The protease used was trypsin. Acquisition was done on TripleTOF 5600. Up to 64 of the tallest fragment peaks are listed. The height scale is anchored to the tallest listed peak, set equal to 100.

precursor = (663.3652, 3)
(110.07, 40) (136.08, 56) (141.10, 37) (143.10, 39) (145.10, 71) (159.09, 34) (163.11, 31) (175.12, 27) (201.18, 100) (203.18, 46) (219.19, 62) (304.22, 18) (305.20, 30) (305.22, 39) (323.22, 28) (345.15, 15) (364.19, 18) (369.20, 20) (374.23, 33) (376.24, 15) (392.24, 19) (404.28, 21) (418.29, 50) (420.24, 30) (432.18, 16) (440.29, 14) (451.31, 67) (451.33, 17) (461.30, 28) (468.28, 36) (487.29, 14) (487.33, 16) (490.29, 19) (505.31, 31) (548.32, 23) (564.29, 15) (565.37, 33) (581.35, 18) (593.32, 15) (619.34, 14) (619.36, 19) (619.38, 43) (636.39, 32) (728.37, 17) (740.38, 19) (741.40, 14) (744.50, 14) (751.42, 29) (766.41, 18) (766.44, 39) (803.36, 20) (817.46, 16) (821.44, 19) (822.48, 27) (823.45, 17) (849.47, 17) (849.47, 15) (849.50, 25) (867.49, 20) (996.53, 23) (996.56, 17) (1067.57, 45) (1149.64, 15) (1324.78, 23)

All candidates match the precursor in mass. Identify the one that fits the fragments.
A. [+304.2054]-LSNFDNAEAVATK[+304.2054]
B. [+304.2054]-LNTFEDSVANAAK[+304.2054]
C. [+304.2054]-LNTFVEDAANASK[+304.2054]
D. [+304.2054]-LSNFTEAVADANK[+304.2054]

Option D. The matched b and y ions number 3 for A, 1 for B, 1 for C and 10 for D.

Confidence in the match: near certain
Peaks accounted for: 418.29 is b1, 565.37 is y2, 619.38 is b3, 636.39 is y3, 751.42 is y4, 766.44 is b4, 822.48 is y5, 849.47 is b5-H2O, 867.49 is b5, 996.53 is b6, 1067.57 is b7